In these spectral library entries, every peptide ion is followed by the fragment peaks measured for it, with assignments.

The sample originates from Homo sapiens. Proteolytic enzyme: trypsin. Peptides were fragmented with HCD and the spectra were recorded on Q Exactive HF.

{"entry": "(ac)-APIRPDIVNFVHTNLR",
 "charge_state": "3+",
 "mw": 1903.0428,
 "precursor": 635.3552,
 "mzs": [120.081,129.102,130.086,136.075,143.118,147.112,157.134,159.092,163.111,173.092,173.128,175.119,183.149,188.071,197.128,199.180,201.123,211.144,213.088,214.118,215.138,225.123,227.175,228.206,229.118,234.123,243.134,260.197,262.118,272.172,288.203,290.166,311.674,320.680,339.111,346.707,370.213,402.246,443.746,453.262,480.291,500.769,503.293,597.672,622.340,623.334,628.379,629.681,640.351,692.369,736.362,739.420,805.456,886.487,896.003,904.524,1000.532,1011.497,1018.567,1046.587,1137.639,1165.634,1236.710,1264.702],
 "intensities": [100,24,11,23,6,18,5,5,10,4,9,22,5,5,6,12,9,5,5,4,13,7,7,10,4,11,7,5,5,5,6,10,10,24,6,5,6,5,4,14,6,4,31,7,7,4,6,6,71,23,4,22,30,13,7,16,20,5,30,6,8,13,6,9],
 "ann": ["F immonium","","","","","","","","","","","y1","int PI-CO","","","","int DI-CO","int PI","int PD","int VN","","","","","int DI","int NF-CO","","","int NF","","y2","","y5-H2O++","y5++","","","y6++","y3","y7++","","b4","y8++","y4","y15+++","y5-H2O","","","p-NH3+++","y5","b6","","y6","b7","y7","y15++","b8","y8","","b9","","a10","b10","a11","b11"]}
Reliability: 85%